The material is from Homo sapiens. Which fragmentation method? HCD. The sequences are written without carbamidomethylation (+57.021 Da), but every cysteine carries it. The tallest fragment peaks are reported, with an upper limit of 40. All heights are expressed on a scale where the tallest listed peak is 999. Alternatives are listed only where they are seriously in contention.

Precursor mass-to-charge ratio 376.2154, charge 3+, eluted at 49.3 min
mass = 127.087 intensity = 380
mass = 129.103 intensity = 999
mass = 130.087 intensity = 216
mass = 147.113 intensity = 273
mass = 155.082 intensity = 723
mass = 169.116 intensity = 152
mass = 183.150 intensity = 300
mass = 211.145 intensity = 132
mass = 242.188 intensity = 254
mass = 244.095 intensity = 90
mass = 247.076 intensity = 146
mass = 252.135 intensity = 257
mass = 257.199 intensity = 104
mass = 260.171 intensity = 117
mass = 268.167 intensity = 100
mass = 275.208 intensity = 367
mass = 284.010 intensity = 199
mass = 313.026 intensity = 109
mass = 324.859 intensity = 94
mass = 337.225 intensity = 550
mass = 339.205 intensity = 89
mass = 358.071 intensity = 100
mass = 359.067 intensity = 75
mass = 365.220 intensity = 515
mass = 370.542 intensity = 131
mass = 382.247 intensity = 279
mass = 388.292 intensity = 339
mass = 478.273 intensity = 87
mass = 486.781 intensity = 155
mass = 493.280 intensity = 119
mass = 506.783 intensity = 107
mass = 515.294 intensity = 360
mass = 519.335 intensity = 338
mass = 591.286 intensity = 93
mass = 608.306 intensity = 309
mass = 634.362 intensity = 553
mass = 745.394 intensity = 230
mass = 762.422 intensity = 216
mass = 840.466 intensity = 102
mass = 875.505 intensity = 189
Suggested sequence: PGPLQDMLKK, near certain
PTMs: none | Intensity explained: 89% | Bond coverage: 9 of 9 | Source protein: Complexin-1 (CPLX1, O14810) | Neutral mass: 1125.624 Da | Order not shown by the fragments: none
Interpreted peaks: 127.087 -> a2, 129.103 -> y1-H2O, 130.087 -> y1-NH3, 147.113 -> y1, 155.082 -> b2, 183.150 -> PL-CO internal, 211.145 -> PL internal, 242.188 -> LK internal, 244.095 -> QD internal, 247.076 -> DM internal, 252.135 -> b3, 257.199 -> y2-H2O, 260.171 -> y4^2+, 268.167 -> GPL internal, 275.208 -> y2, 324.859 -> y8^3+, 337.225 -> a4, 339.205 -> PLQ internal, 365.220 -> b4, 370.542 -> precursor-NH3^3+, 388.292 -> y3, 478.273 -> y8-NH3^2+, 486.781 -> y8^2+, 493.280 -> b5, 506.783 -> y9-NH3^2+, 515.294 -> y9^2+, 519.335 -> y4, 608.306 -> b6, 634.362 -> y5, 745.394 -> y6-NH3, 762.422 -> y6, 875.505 -> y7